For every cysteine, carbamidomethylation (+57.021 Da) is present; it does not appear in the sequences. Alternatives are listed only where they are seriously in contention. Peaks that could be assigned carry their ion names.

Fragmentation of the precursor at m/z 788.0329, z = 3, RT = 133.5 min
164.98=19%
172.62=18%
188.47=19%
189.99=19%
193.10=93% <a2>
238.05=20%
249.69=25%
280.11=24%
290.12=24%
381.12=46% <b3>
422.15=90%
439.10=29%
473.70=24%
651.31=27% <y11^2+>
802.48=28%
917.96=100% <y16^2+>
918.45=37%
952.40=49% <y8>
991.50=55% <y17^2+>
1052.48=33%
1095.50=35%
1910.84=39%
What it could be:
  GYCFVSYLAHLVGDQDQFDK (0.60)

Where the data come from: Sample species: Mus musculus. The sample: strain: EMT6; tumor type: breast cancer; extract: membrane-enriched fraction. The digestion used trypsin. Instrument = Q Exactive; fragmentation = HCD.